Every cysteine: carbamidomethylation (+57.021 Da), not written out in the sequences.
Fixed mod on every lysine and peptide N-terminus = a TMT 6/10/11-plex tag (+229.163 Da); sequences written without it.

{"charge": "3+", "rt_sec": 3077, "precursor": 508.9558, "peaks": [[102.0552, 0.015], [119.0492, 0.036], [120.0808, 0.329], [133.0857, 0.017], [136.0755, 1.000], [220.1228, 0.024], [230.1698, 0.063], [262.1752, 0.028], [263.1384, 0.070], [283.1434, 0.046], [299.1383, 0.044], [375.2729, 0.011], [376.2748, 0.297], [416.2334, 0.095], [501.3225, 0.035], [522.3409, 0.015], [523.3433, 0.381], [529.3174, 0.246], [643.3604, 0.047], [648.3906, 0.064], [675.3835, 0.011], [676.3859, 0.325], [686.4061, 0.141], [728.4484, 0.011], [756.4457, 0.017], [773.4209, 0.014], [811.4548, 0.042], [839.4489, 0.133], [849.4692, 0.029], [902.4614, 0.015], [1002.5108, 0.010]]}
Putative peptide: GELFYYFK 0.99
PTMs: only the fixed ones
Chemical formula: C71[13C]8H111N11[15N]2O17
Calculated monoisotopic mass: 1523.8430 Da
Precursor error: +1.7 ppm
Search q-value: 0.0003
Protein's organism: Oceanidesulfovibrio marinus
Residues the ladder does not order: G1-E2
Assigned peaks: y1+ (376.2748), y2+ (523.3433), y2++ (262.1752), y3+ (686.4061), y4+ (849.4692), b2+ (416.2334), b3+ (529.3174), b4+ (676.3859), b5+ (839.4489), b6+ (1002.5108), a3+ (501.3225), a4+ (648.3906), a5+ (811.4548), immonium E (102.0552), immonium F (120.0808), immonium Y (136.0755), whole tag (230.1698)

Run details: The material is from Oceanidesulfovibrio marinus. Conditions of this sample: run type: fraction series; strain: CS1; material: cells. Peptides were produced with trypsin as the protease. Spectra were recorded on Q Exactive Plus using HCD fragmentation.